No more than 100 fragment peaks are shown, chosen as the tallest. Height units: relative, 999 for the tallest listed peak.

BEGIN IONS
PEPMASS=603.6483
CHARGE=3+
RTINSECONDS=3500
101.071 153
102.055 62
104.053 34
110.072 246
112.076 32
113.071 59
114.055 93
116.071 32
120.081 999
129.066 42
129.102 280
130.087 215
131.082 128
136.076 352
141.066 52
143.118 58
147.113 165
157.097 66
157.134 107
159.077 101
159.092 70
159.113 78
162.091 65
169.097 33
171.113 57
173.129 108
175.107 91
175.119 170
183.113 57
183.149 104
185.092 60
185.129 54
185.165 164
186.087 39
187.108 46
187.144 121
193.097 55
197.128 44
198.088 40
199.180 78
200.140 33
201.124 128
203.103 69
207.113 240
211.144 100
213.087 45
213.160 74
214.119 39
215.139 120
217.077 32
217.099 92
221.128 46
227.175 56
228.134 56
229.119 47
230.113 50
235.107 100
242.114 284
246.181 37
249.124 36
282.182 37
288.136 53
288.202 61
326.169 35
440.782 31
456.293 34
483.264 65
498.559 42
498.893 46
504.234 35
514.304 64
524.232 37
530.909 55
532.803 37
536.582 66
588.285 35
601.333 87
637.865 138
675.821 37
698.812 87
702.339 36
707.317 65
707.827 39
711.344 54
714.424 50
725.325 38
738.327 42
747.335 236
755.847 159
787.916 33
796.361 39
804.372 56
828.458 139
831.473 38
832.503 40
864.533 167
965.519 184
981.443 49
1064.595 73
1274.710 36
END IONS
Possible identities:
1. FSANDPIVHNLSPLER, probability 99%
Formula: C80H125N23O25
Precursor error: +0.8 ppm
Share of listed intensity explained: 31%
Bonds covered: 9 of 15
Explained peaks: 102.055 imm. E, 110.072 imm. H, 120.081 imm. F, 175.119 y1, 207.113 a2, 217.099 b2-H2O, 235.107 b2, 288.136 b3-H2O, 483.264 y8++, 514.304 y4, 532.803 y9++, 601.333 y5, 637.865 y11++, 714.424 y6, 787.916 y14++, 828.458 y7, 965.519 y8, 1064.595 y9, 1274.710 y11

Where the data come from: Sample source (organism): Drosophila melanogaster. Cleaved with trypsin. Fragmentation: HCD; instrument: Q Exactive.